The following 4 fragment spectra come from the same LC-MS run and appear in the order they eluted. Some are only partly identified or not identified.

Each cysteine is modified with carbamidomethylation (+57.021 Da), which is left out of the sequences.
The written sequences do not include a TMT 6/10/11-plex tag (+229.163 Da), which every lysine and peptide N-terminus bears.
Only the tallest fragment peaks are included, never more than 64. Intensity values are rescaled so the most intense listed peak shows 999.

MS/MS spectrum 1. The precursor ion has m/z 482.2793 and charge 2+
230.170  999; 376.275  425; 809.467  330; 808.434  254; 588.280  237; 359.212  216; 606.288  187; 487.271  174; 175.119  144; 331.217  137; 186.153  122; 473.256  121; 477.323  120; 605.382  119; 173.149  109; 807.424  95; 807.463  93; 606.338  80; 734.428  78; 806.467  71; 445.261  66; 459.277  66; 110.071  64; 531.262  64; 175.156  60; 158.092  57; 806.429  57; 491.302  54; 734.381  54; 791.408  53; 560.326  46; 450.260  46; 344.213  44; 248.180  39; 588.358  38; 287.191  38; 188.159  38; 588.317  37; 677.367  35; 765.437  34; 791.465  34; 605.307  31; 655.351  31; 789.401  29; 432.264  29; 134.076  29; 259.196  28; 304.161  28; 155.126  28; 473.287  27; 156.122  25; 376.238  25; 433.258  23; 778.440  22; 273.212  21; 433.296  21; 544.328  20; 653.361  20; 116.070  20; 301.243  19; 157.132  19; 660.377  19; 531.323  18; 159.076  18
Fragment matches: 175.119 = y1 +R, 331.217 = y2 +R, 432.264 = y3 +T, 606.338 = y5 +SS, 677.367 = y6 +A, 287.191 = b1 +G, 445.261 = b3 +AS, 158.092 = y1-NH3, 588.317 = y5-H2O, 259.196 = a1, 230.170 = intact tag
Peptide: GASSTRR [highly likely, 85%]
PTMs: only the fixed ones | Cleavages seen: 6 of 6 | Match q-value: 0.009 | From protein: Hairy/enhancer-of-split related with YRPW motif-like protein (HEYL, Q9NQ87) | Residues: 241-247 | Organism: Homo sapiens

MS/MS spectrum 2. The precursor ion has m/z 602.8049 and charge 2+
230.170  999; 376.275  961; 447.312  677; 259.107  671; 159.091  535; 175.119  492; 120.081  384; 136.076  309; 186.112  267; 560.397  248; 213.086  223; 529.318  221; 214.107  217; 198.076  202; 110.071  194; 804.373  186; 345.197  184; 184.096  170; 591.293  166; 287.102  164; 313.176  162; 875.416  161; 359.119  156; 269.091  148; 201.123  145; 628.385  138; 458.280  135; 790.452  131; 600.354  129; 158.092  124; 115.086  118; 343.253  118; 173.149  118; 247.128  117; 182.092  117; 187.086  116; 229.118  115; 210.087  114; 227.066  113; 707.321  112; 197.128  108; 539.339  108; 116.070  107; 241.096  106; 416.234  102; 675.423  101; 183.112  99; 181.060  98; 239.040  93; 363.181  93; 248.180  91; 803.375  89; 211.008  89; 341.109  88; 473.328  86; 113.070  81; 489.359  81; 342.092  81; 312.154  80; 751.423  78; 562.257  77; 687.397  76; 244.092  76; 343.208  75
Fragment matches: no assignments
Peptide: no peptide assigned

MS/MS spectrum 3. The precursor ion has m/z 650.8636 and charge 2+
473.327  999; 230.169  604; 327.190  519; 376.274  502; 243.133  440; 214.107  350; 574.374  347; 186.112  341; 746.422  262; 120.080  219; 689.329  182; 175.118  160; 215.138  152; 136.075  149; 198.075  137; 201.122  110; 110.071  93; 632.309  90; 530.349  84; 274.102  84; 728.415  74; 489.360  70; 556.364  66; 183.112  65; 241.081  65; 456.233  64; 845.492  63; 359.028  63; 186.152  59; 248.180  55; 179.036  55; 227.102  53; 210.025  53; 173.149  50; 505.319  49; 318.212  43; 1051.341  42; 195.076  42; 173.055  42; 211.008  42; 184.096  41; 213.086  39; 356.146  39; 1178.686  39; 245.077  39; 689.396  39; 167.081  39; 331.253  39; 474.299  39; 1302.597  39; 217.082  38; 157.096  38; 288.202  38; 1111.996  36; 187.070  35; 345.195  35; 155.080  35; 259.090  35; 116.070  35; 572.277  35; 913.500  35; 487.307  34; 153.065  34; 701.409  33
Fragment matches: no assignments
Peptide: unassigned

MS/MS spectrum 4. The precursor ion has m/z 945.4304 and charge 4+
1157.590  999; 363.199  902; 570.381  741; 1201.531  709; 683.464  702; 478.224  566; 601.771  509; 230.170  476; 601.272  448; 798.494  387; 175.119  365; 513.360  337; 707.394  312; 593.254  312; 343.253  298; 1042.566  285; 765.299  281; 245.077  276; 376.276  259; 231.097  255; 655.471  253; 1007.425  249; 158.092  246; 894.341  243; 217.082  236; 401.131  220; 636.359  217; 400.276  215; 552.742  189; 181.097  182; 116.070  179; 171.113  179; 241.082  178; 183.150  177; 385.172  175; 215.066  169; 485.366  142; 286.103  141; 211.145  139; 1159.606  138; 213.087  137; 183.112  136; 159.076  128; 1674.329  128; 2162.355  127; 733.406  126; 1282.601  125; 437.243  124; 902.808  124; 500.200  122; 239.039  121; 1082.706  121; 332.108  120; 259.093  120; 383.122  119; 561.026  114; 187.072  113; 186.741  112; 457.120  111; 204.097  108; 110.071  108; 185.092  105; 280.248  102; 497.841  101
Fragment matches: no assignments
Peptide: none found

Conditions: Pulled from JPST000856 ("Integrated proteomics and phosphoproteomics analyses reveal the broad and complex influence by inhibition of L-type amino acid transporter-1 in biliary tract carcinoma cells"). Species: Homo sapiens. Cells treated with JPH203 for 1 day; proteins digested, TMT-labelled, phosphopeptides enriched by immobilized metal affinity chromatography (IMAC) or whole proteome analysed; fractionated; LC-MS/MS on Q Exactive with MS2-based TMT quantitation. Sample details: strain: HuCCT1; material: biliary tract cancer cells; extract: whole proteome. Proteins were proteolysed with trypsin. MS instrument: Q Exactive.